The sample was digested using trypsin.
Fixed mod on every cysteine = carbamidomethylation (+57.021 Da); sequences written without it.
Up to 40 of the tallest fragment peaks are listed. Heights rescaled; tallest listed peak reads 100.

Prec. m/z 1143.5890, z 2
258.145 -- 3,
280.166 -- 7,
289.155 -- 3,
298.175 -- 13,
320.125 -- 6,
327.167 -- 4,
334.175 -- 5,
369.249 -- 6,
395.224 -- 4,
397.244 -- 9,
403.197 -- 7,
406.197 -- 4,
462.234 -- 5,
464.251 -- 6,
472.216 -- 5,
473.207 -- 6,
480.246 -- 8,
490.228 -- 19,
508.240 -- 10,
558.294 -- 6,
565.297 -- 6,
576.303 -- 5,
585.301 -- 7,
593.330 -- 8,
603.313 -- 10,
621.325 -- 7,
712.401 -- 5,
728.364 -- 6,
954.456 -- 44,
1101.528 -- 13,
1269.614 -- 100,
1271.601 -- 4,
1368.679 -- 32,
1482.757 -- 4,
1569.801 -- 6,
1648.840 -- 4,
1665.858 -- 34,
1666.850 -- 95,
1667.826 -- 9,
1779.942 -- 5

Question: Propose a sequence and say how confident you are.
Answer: GLSSYLPSIVPAFPEYTGPYK
Chance of being right: 0.99

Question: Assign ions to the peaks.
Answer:
- 258.145: b3
- 280.166: internal LPS-H2O
- 298.175: internal LPS
- 327.167: b4-H2O
- 397.244: internal PSIV
- 464.251: y4
- 480.246: a5
- 490.228: b5-H2O
- 508.240: b5
- 565.297: y5
- 593.330: a6
- 603.313: b6-H2O
- 621.325: b6
- 728.364: y6
- 954.456: y8
- 1101.528: y9
- 1269.614: y11
- 1368.679: y12
- 1648.840: y15-NH3
- 1665.858: y15

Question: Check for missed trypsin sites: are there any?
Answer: No, none.